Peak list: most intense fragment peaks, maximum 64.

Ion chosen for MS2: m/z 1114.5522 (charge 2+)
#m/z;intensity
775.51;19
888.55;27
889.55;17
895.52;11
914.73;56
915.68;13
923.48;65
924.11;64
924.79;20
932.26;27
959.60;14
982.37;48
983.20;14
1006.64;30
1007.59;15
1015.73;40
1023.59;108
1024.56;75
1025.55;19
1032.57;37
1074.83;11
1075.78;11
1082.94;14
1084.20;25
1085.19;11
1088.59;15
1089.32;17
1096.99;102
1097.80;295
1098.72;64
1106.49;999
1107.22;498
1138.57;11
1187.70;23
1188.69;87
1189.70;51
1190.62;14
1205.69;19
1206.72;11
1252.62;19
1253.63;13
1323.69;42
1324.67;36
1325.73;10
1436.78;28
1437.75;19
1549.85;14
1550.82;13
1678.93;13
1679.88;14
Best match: QHGKVEIIANDQGNRTTPSY [0.99]
PTMs: none
Chemical formula: C94H150N30O33
Calculated mass: 2227.0982 Da
Intensity explained: 51%
Bond coverage: 5 of 19
Precursor neutral mass: 2227.090 Da
Order taken from the database: Q1-H2, G3-I7, A9-D11, Q12-T17, P18-Y20
Annotation:
p-NH3++	1106.49
y_9	1023.59
b_11-NH3	1188.69
y_9 iso1	1024.56
b_11-NH3 iso1	1189.70
y_18++	982.37
y_12	1323.69
y_12 iso1	1324.67
y_9-NH3	1006.64
y_13	1436.78
b_8-NH3	888.55
b_17++	932.26
b_11-H2O	1187.70
y_13 iso1	1437.75
b_8-NH3 iso1	889.55
y_9-NH3 iso1	1007.59

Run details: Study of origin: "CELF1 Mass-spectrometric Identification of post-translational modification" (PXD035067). Sample species: Homo sapiens. Conditions of this sample: strain: MCF-10A; material: cells, GFP-CELF1 immunoprecipitate gel band; genotype: overexpression of GFP-tagged wild-type CELF1; extract: chymotrypsin digest. The sample was digested using chymotrypsin. Fragmentation: CID; instrument: Orbitrap Fusion Lumos. MS2 resolution: low (0.5 m/z tolerance).